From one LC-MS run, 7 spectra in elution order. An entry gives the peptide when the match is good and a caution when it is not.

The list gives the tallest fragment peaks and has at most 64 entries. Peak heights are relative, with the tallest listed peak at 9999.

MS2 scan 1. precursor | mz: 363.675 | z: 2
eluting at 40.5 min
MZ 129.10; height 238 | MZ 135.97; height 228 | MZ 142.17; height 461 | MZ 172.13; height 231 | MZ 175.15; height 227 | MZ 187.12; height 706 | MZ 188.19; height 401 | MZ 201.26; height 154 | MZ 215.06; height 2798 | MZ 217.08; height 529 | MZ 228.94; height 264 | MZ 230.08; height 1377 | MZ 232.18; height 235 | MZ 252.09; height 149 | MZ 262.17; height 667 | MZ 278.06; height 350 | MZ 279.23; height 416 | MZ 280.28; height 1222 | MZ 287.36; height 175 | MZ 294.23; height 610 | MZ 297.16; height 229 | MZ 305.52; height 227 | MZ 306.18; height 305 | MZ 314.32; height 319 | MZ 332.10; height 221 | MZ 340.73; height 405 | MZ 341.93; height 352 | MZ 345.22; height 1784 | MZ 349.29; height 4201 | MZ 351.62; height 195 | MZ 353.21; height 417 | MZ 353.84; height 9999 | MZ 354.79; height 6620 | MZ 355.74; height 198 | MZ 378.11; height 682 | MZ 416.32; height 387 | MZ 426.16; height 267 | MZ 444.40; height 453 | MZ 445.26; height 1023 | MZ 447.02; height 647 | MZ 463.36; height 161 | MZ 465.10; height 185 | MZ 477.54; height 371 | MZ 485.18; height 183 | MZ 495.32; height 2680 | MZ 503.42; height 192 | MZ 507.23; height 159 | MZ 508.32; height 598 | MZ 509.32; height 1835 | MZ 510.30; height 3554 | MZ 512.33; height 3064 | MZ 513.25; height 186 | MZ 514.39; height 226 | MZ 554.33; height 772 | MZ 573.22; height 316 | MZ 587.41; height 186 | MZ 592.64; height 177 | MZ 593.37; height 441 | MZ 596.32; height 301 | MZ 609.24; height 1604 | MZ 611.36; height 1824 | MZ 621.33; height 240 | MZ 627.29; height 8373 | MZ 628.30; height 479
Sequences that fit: none found

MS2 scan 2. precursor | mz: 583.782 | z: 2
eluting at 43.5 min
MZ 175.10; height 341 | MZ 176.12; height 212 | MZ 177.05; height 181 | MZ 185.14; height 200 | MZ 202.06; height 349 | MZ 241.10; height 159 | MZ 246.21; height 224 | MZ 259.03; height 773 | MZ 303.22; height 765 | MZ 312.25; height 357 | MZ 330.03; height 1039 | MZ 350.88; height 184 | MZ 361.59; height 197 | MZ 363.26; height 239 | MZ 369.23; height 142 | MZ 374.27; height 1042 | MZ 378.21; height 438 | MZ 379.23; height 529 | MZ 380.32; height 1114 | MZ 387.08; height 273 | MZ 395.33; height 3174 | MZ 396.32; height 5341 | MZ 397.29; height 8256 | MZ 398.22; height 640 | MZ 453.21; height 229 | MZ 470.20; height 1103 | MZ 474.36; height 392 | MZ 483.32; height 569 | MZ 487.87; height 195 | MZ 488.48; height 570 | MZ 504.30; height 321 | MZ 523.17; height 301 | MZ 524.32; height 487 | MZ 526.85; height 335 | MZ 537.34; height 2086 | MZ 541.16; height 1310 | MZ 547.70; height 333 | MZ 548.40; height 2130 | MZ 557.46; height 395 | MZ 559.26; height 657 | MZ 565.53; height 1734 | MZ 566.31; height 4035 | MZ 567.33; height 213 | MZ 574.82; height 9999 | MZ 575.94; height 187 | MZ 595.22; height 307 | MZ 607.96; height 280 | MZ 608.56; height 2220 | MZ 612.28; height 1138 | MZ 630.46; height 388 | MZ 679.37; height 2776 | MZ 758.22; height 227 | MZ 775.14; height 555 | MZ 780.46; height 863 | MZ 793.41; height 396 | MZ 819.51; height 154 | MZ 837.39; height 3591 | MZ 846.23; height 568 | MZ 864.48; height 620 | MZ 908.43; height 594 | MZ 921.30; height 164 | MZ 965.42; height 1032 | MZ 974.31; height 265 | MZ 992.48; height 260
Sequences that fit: {"NSGAGTAAYAGAR": "99%"}
Annotated peaks: y1 (175.10) | b2 (202.06) | b3-H2O (241.10) | y2 (246.21) | b3 (259.03) | y3 (303.22) | b4-H2O (312.25) | b4 (330.03) | y4 (374.27) | b5 (387.08) | b6-H2O (470.20) | y11++ (483.32) | y12++ (526.85) | y5 (537.34) | b7-H2O (541.16) | b7 (559.26) | p-H2O++ (574.82) | b8-H2O (612.28) | y7 (679.37) | y8 (780.46) | b9 (793.41) | y9 (837.39) | b10 (864.48) | y10 (908.43) | y11 (965.42) | b12 (992.48)

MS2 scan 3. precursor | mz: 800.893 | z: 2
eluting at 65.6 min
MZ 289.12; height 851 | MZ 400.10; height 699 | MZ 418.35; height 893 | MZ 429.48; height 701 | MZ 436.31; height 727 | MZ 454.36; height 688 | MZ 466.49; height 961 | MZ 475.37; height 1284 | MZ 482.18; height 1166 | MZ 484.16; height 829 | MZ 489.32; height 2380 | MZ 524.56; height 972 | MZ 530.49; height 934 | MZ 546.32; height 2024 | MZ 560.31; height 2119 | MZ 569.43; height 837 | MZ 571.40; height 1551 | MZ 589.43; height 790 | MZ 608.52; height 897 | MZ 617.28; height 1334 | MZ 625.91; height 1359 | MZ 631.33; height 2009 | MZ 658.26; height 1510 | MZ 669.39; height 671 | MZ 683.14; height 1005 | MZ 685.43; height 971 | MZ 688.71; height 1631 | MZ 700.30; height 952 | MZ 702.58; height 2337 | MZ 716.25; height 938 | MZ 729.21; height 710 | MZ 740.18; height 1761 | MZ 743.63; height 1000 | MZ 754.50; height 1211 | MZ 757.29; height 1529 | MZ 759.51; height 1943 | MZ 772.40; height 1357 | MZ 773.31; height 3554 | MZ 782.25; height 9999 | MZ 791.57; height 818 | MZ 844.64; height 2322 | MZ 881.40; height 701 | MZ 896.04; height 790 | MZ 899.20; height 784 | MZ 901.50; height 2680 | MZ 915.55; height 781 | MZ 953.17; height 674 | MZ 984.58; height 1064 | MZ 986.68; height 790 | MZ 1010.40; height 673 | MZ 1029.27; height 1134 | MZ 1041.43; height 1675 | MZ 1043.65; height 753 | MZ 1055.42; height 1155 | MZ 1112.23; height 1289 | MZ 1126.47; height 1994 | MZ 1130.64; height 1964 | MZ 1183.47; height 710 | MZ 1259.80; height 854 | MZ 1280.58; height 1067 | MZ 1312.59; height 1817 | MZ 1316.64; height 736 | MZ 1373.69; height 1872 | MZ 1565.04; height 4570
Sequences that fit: {"GRGLGGDSGAAAAAAEGGR": "99%"}
Annotated peaks: y3 (289.12) | y4-H2O (400.10) | y4 (418.35) | y5 (489.32) | y6 (560.31) | y7 (631.33) | b8-NH3 (683.14) | b8 (700.30) | y8 (702.58) | b9 (757.29) | y18++ (772.40) | y9 (773.31) | y10 (844.64) | b11-H2O (881.40) | y11 (901.50) | b13 (1041.43) | b15 (1183.47) | b16 (1312.59)

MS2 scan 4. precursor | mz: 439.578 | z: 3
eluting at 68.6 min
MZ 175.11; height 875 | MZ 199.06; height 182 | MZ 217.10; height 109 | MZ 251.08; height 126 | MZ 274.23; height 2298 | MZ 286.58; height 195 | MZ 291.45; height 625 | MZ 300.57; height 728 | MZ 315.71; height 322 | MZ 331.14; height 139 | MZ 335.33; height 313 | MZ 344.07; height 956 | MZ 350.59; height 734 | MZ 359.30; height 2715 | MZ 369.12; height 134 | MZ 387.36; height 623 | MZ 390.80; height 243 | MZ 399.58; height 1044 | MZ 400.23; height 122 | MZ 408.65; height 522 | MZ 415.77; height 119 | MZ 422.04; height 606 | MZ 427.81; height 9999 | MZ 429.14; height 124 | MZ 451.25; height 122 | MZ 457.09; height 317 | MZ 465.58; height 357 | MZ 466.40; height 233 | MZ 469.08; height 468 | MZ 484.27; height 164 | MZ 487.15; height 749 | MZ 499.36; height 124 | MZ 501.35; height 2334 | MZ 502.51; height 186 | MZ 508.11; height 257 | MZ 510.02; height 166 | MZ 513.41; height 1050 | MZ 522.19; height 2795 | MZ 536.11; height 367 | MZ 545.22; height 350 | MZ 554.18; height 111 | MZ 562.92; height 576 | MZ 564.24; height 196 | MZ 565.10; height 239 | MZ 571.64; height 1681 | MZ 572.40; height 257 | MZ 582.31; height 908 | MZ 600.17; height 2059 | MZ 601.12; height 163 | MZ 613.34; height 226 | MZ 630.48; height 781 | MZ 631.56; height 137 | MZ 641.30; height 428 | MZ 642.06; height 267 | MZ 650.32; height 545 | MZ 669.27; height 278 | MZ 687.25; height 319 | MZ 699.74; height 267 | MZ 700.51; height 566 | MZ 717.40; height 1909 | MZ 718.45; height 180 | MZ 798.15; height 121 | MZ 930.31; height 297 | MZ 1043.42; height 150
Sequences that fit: {"QVASTLSENLVR": "99%"}
Annotated peaks: y1 (175.11) | y2 (274.23) | y5++ (315.71) | b7-H2O++ (335.33) | b7++ (344.07) | y6++ (359.30) | y3 (387.36) | b8-H2O++ (399.58) | b8++ (408.65) | b5 (487.15) | y4 (501.35) | y4 isotope (502.51) | b10-H2O++ (513.41) | b10++ (522.19) | y10++ (545.22) | b11-H2O++ (562.92) | b11++ (571.64) | b6-H2O (582.31) | y5-NH3 (613.34) | y5 (630.48) | y5 isotope (631.56) | b7 (687.25) | y6 (717.40) | y6 isotope (718.45)

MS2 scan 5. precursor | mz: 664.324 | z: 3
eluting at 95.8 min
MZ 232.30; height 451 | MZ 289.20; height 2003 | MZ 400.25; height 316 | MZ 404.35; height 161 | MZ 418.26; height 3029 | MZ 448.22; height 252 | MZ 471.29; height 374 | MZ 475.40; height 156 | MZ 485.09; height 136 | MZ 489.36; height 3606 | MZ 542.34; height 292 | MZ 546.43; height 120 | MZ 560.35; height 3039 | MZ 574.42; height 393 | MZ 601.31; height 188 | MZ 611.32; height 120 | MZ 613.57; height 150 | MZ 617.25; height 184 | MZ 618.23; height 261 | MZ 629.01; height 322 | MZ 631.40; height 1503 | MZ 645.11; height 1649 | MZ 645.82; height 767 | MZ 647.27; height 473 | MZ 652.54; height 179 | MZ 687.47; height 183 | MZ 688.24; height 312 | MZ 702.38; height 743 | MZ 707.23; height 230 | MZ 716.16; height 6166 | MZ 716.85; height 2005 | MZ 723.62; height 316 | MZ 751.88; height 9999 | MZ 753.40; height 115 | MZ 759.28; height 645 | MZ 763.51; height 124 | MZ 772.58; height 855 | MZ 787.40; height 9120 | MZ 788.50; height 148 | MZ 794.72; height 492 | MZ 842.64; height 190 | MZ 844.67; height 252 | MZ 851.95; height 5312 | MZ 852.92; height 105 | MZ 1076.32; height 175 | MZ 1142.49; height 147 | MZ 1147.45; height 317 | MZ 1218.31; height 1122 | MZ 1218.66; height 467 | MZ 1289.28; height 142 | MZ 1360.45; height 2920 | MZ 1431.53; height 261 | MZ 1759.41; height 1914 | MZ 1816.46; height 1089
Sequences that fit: {"GGLYGGLGGGSDAAVAAAAADGGR": "90%"}
Annotated peaks: y2 (232.30) | y3 (289.20) | b5 (448.22) | y7 (617.25) | b7 (618.23) | a8 (647.27) | y8 (688.24) | b18++ (723.62) | y9 (759.28) | y19++ (772.58) | b20++ (794.72) | b21++ (851.95) | b22 (1759.41) | b23 (1816.46)

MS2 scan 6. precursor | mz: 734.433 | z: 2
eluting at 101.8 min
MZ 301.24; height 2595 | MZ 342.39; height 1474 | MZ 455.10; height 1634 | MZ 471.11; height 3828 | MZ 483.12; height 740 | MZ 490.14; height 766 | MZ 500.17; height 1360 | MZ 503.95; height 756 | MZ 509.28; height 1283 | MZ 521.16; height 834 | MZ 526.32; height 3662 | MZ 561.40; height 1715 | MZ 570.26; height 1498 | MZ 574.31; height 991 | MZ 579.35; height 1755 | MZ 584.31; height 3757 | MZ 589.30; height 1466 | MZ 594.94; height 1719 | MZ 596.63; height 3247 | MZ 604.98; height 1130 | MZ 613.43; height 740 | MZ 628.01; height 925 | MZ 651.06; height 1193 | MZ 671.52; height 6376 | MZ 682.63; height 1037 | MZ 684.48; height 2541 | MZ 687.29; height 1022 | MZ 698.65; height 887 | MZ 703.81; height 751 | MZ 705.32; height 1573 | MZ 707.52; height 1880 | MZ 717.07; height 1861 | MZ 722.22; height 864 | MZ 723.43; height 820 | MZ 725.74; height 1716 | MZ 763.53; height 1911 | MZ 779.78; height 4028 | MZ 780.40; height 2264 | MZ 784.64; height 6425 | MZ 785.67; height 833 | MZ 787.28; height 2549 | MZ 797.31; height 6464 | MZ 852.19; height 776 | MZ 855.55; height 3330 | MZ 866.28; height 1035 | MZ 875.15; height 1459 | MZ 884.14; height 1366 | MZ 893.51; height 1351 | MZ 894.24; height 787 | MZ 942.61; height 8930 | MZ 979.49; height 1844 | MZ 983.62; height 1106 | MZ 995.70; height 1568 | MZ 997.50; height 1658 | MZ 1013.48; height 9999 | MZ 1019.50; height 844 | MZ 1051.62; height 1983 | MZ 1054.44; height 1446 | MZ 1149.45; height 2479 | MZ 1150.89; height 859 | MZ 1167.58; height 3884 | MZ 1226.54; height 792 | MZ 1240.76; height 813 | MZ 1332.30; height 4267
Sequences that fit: {"INNLASALSIAVGPK": "99%"}
Annotated peaks: y3 (301.24) | b3 (342.39) | b4 (455.10) | y5 (471.11) | b5-NH3 (509.28) | b5 (526.32) | y6 (584.31) | b6 (613.43) | y7 (671.52) | b7 (684.48) | p-H2O++ (725.74) | b8-NH3 (780.40) | y8 (784.64) | y8 isotope (785.67) | b8 (797.31) | y9 (855.55) | y10 (942.61) | b10-H2O (979.49) | y11-H2O (995.70) | b10 (997.50) | y11 (1013.48) | b11-NH3 (1051.62) | b12 (1167.58) | y13 (1240.76)

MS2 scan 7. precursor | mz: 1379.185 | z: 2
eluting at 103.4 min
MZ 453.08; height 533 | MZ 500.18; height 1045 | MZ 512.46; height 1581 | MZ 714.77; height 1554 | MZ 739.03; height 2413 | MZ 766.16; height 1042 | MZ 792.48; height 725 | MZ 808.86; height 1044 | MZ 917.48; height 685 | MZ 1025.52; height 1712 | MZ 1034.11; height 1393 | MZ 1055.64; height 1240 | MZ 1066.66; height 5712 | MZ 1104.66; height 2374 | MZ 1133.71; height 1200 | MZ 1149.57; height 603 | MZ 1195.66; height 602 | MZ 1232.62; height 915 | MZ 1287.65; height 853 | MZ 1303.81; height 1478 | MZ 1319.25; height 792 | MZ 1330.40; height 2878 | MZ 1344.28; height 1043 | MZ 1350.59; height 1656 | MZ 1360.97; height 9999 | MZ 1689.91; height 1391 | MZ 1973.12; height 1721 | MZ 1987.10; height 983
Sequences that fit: not identified

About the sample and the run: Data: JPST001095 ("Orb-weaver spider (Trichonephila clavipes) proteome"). The sample was prepared from Trichonephila clavipes. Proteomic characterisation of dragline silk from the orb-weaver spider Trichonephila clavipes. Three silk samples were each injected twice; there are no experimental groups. The sample: material: dragline silk. Digest: trypsin. The experiment used LTQ Orbitrap as its mass spectrometer. Fragment m/z values are accurate only to about 0.5.